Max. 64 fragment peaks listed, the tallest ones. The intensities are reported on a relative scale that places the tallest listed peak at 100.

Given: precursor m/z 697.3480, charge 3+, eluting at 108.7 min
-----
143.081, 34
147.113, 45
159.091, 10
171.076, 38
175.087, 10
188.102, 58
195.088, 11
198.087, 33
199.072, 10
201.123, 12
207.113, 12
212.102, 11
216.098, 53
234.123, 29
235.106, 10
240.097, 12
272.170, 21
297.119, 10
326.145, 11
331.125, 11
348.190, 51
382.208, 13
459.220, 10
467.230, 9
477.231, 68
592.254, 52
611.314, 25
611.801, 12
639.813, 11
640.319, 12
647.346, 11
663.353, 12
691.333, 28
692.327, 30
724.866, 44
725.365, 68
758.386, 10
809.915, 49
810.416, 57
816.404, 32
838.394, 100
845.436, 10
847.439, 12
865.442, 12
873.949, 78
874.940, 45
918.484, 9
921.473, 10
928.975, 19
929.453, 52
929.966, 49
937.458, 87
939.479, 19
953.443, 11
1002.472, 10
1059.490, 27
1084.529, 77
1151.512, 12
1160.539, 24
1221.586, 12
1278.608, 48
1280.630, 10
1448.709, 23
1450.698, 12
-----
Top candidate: NTQGAGIGLGHFVFVDEGGSK
Assignment confidence: very strong, 99%
Next best: -
Mods: none | Calculated mass: 2089.0229 Da | Mass error: -0.3 ppm | Share of listed intensity explained: 66% | Cleavages seen: 15 of 20 | Stretches of unproven order: N1-T2, G6-I7, G8-L9, G18-S20
Explained peaks: 838.394 is y8; 937.458 is y9; 873.949 is y18++; 1084.529 is y10; 725.365 is y14++ isotope; 477.231 is y5; 188.102 is a2; 810.416 is y16++ isotope; 216.098 is b2; 592.254 is y6; 929.453 is y19-NH3++; 348.190 is y4; 809.915 is y16++; 1278.608 is y12; 147.113 is y1; 724.866 is y14++; 198.087 is b2-H2O; 691.333 is y7; 1448.709 is y14; 928.975 is y19-H2O++; 865.442 is y18-NH3++; 640.319 is y12++ isotope; 1221.586 is y11; 639.813 is y12++; 326.145 is b3-H2O; 331.125 is int EGGS; 195.088 is int GH; 199.072 is b2-NH3; 845.436 is y17++; 459.220 is y5-H2O

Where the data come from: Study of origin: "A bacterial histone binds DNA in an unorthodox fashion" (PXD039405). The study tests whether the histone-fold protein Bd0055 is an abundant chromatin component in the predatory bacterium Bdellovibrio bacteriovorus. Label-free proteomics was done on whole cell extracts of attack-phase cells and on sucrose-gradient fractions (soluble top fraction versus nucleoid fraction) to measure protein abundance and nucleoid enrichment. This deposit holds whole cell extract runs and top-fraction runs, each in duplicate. Experimental condition: organism: Bdellovibrio bacteriovorus; material: cells; extract: whole cell extract; method: Q Exactive, HCD, 120 min gradient. Digestion: trypsin. Method used for fragmentation: HCD.